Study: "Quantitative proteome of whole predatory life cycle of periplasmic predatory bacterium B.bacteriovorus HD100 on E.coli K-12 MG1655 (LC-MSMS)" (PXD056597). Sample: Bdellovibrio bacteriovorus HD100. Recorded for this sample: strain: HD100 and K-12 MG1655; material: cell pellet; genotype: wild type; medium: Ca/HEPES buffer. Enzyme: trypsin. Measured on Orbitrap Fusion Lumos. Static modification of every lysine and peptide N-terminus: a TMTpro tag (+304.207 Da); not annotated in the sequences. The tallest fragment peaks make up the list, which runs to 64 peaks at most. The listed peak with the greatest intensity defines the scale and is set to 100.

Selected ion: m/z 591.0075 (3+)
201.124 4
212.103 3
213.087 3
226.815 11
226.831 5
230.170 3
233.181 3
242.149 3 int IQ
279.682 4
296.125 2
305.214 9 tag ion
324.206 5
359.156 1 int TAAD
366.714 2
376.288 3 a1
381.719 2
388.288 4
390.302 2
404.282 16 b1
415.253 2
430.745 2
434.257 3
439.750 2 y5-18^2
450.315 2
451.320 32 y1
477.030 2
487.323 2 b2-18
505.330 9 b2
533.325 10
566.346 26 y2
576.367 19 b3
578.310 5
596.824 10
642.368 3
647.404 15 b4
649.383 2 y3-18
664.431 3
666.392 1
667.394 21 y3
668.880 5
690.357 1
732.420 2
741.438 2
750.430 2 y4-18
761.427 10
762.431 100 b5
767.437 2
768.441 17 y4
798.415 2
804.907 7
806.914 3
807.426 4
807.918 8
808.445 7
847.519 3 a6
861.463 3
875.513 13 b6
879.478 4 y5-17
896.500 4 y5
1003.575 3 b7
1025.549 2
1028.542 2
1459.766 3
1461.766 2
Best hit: VTAADIQTTDK
Confidence: 99%
Formula: C64[13C]14H133N15[15N]4O26
Precursor mass error: -0.8 ppm
Matched intensity: 66%
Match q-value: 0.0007
Source protein: DNA-directed RNA polymerase subunit alpha (rpoA, Q6MJ36)
Location: 116-126
Organism: Bdellovibrio bacteriovorus
Measured neutral mass: 1770.001 Da
Residues whose order the peaks leave open: none